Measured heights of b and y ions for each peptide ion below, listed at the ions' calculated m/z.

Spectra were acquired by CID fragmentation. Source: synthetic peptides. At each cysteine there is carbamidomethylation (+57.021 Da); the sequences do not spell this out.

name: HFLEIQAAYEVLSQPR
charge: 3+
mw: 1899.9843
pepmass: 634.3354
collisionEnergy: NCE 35
mz: [272.172, 285.135, 350.211, 400.230, 414.732, 420.224, 455.743, 487.262, 496.264, 527.261, 537.274, 567.301, 600.346, 601.796, 640.345, 651.330, 699.415, 707.872, 751.388, 752.394, 768.404, 815.417, 828.457, 839.441, 863.944, 910.478, 991.521, 1073.542, 1202.584, 1301.652]
int: [730, 10, 10, 440, 10, 60, 100, 480, 40, 30, 100, 20, 190, 300, 10, 650, 100, 540, 910, 120, 30, 1000, 60, 50, 20, 130, 50, 50, 60, 40]
annotation: ["y2", "b2", "y6 2+", "y3", "y7 2+", "b7 2+", "b8 2+", "y4", "y8 2+", "b4", "b9 2+", "y10 2+", "y5", "b10 2+", "b5", "b11 2+", "y6", "b12 2+", "b13 2+", "y13 2+", "b6", "b14 2+", "y7", "b7", "b15 2+", "b8", "y8", "b9", "b10", "b11"]

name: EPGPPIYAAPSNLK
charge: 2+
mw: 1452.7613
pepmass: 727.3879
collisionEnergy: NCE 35
mz: [432.235, 461.272, 558.325, 585.830, 614.340, 629.362, 662.867, 700.399, 863.462, 896.451, 976.546, 1073.599, 1227.673]
int: [70, 20, 500, 90, 210, 290, 20, 320, 1000, 20, 20, 70, 20]
annotation: ["y8 2+", "y4", "y5", "y11 2+", "y12 2+", "y6", "y13 2+", "y7", "y8", "b9", "y9", "y10", "y12"]

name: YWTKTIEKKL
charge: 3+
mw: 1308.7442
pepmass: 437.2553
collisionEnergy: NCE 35
mz: [132.102, 259.171, 260.197, 315.713, 350.150, 366.237, 388.292, 397.216, 430.284, 480.808, 517.334, 525.785, 573.848, 589.832, 630.419, 680.340, 731.466]
int: [20, 10, 20, 40, 190, 30, 50, 20, 120, 1000, 60, 20, 310, 60, 30, 10, 30]
annotation: ["y1", "y4 2+", "y2", "y5 2+", "b2", "y6 2+", "y3", "b6 2+", "y7 2+", "y8 2+", "y4", "b8 2+", "y9 2+", "b9 2+", "y5", "b5", "y6"]

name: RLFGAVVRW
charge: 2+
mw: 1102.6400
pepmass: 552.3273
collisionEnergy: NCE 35
mz: [205.097, 270.192, 344.200, 361.198, 417.261, 450.282, 474.282, 545.319, 559.335, 630.372, 644.388, 687.394, 743.456, 834.462, 899.557, 947.546]
int: [50, 20, 220, 30, 30, 1000, 30, 70, 20, 40, 260, 90, 320, 160, 40, 200]
annotation: ["y1", "b2", "y6 2+", "y2", "b3", "b8 2+", "b4", "b5", "y4", "y5", "b6", "y6", "b7", "y7", "b8", "y8"]

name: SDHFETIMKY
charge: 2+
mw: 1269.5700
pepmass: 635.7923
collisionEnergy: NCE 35
mz: [310.176, 340.125, 441.217, 481.208, 487.194, 534.763, 545.255, 554.301, 592.276, 616.236, 655.348, 717.284, 784.391, 830.368, 931.459, 961.408, 1068.518, 1089.503]
int: [240, 120, 140, 10, 100, 1000, 240, 210, 50, 140, 120, 110, 190, 400, 250, 900, 20, 70]
annotation: ["y2", "b3", "y3", "b8 2+", "b4", "y8 2+", "b9 2+", "y4", "y9 2+", "b5", "y5", "b6", "y6", "b7", "y7", "b8", "y8", "b9"]